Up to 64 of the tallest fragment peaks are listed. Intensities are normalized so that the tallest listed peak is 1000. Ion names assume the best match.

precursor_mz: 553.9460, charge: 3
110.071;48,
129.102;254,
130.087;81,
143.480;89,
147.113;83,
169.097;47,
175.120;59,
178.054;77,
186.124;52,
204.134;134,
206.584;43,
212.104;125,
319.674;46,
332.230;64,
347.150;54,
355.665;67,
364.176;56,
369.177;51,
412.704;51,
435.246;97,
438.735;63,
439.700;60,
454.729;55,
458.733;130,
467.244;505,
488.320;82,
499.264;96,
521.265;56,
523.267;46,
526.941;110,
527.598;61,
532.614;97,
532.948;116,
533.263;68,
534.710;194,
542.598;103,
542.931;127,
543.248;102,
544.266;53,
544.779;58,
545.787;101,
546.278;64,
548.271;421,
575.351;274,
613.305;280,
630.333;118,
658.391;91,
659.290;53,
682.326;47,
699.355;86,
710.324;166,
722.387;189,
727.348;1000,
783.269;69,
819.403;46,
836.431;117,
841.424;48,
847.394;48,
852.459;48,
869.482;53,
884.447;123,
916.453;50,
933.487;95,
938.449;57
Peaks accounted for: y1 +K (147.11), y2 +K[+57.0215] (332.23), y4 +GV (488.32), y5 +S (575.35), y6 +M[+15.9949] (722.39), y7 +N (836.43), y8 +P (933.49), y8^2 (467.24), b4 (499.26), b5 +N (613.31), b6 +N (727.35), b6^2 (364.18), b7^2 +P (412.70), b8 +N (938.45), b9^2 +M[+15.9949] (543.25), y1-H2O (129.10), y1-NH3 (130.09), y6-CH4SO (658.39), y7-NH3 (819.40), y8-CH4SO (869.48), y8-NH3 (916.45), y8-CH4SO^2 (435.25), y8-NH3^2 (458.73), b6-NH3 (710.32), b6-NH3^2 (355.67), a6 (699.36), precursor-CH4SO^3 (532.61), precursor-NH3^3 (548.27), int. NP (212.10), precursor-CH4SO^3 isotope (532.95)
Leading candidate: IRNDNNPNM[+15.9949]SGVK[+57.0215]K - 0.70

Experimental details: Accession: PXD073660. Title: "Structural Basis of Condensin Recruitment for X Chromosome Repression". The sample analysed here came from Caenorhabditis elegans. Recombinant proteins cross-linked with 0.5 mM BS3, cross-linked bands excised from SDS-PAGE, in-gel trypsin digest; Vanquish Neo with 50 cm µPAC Neo column, 60 min gradient; Orbitrap Ascend DDA, stepped HCD. Experimental condition: treatment: BS3 cross-linking; dose: 0.5 mM BS3; extract: in-gel trypsin digest of cross-linked bands. The digestion used trypsin. The instrument in this experiment was Orbitrap Ascend.